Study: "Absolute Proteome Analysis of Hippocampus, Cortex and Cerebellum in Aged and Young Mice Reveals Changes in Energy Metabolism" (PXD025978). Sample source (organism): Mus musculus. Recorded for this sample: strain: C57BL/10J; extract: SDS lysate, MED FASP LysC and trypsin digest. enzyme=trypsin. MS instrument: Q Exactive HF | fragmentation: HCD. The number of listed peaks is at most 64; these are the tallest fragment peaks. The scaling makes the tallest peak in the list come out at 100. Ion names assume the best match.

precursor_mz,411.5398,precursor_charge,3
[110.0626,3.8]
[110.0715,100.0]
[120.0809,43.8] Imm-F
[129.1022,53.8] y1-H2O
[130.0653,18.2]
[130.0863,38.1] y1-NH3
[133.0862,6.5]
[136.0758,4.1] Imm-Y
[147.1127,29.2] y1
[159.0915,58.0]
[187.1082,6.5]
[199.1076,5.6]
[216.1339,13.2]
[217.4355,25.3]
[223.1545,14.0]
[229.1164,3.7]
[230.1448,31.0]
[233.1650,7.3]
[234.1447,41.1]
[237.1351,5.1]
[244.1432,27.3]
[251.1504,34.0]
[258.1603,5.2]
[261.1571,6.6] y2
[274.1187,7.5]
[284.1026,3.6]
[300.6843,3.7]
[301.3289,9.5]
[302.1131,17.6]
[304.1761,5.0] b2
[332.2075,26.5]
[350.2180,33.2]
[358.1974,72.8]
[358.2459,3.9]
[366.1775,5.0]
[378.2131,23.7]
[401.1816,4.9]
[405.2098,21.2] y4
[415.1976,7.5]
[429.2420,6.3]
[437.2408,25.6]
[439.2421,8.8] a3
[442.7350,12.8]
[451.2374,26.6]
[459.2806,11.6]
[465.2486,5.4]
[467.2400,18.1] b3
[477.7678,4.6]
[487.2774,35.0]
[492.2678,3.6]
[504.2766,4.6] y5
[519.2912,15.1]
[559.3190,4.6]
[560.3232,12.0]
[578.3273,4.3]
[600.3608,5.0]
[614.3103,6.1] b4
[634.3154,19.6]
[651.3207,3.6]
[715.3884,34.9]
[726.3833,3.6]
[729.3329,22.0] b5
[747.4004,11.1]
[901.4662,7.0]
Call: RFYFDVGSNK, 99%
Elemental formula: C57H81N15O16 | Theoretical neutral mass: 1231.5986 Da | Mass error: -0.8 ppm | Share of listed intensity explained: 23% | Protein's organism: Mus musculus | Measured neutral mass: 1231.598 Da | Residues whose order the peaks leave open: R1-F2, G7-S8
Apparently also in the isolation window: HLVHLDWVSK, 3+, precursor 411.90. Ions: y2 234.1447, b2 251.1504, b3 350.2180, b4 487.2774, y4 519.2912, b5 600.3608, y5 634.3154, b6 715.3884, y6 747.4004, b7 901.4662